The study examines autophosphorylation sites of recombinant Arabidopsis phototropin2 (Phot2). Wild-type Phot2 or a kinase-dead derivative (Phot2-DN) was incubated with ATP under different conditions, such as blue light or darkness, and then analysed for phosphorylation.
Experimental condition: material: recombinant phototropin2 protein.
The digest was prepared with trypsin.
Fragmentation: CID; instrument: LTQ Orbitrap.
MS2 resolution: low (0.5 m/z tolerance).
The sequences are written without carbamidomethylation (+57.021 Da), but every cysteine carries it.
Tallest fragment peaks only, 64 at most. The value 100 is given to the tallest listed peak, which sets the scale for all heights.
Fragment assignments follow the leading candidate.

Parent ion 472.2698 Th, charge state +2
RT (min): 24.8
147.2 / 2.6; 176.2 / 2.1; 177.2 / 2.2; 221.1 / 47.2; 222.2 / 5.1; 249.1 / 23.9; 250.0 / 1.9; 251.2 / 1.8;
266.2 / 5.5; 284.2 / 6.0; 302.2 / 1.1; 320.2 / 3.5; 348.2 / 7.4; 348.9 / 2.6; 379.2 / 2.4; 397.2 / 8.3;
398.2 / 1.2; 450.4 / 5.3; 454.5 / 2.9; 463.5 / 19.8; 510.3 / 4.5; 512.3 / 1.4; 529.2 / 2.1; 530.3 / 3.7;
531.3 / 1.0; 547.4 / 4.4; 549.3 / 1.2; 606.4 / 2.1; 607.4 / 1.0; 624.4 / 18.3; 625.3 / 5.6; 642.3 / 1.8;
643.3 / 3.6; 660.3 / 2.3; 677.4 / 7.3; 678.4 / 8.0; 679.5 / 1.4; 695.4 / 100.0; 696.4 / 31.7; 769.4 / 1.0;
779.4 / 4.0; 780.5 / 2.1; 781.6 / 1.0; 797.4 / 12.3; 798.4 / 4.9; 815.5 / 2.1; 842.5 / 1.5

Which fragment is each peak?
y6 at 695.4; a2 at 221.1; y6 iso1 at 696.4; b2 at 249.1; parent-H2O^2 at 463.5; y5 at 624.4; b7 at 797.4; y3 at 397.2; y6-NH3 at 678.4; y6^2 at 348.2; y6-H2O at 677.4; y2 at 284.2; y5 iso1 at 625.3; y2-H2O at 266.2; b7 iso1 at 798.4; y4 at 510.3; b5 at 547.4; b7-H2O at 779.4; b5-NH3 at 530.3; b6-NH3 at 643.3; b3 at 320.2; y1 at 147.2; y3-H2O at 379.2; b6 at 660.3; b5-H2O at 529.2; y5-H2O at 606.4; b6-H2O at 642.3; y6-NH3 iso1 at 679.5; y3 iso1 at 398.2; b5-NH3 iso1 at 531.3

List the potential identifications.
TFANILHK 99%